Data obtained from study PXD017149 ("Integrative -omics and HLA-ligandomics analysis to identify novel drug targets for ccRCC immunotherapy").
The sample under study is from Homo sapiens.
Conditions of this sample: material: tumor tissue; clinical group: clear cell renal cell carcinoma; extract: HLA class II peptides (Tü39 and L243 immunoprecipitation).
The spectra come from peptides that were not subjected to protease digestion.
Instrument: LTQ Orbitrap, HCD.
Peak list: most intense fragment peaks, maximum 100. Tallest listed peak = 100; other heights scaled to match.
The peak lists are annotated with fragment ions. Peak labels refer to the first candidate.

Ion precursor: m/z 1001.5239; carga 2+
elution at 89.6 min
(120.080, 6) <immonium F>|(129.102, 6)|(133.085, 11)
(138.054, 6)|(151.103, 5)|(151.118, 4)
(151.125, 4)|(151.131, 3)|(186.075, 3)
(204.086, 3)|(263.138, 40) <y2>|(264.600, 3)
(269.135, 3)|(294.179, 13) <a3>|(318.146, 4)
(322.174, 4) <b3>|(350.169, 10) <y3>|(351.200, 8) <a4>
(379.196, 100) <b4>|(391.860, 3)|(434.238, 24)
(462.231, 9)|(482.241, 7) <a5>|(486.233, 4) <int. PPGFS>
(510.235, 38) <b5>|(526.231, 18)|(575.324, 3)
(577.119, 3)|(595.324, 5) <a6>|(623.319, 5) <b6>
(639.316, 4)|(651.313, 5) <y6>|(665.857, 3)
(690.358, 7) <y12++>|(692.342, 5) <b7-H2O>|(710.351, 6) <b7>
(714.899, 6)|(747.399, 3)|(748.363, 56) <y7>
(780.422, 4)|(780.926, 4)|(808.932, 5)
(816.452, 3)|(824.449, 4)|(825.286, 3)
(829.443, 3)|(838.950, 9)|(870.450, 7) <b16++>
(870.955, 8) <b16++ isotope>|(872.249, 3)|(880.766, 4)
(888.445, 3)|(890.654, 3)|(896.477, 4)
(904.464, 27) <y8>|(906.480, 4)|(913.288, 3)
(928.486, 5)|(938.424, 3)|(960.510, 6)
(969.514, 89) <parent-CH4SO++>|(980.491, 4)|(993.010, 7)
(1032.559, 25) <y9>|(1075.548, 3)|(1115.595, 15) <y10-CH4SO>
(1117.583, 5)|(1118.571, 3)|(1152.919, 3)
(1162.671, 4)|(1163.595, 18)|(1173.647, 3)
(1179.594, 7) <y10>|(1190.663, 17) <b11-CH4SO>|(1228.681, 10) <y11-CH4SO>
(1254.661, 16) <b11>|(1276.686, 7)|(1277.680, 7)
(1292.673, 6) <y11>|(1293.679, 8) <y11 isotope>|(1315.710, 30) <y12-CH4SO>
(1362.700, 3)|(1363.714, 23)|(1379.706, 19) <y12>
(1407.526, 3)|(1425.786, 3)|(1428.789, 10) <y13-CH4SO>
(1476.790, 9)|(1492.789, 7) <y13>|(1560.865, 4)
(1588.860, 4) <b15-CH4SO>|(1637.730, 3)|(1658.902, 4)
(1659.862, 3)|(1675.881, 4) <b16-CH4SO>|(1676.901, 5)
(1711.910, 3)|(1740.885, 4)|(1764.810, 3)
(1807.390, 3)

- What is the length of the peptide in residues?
  Peptide length = 18 residues.

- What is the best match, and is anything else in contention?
  (pyro)-QPLGMISLM(ox)KRPPGFSPF
Est. probability: 90%
Other contenders: none found

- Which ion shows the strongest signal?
  m/z 379.196, ion b4, the first 4 residues (QPLG), charge 1+.

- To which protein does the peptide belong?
  Kininogen-1 (KNG1, P01042), residues 371 to 388.

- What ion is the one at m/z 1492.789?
  Peak at m/z 1492.789, assigned y13: the last 13 residues (ISLMKRPPGFSPF), charge 1+.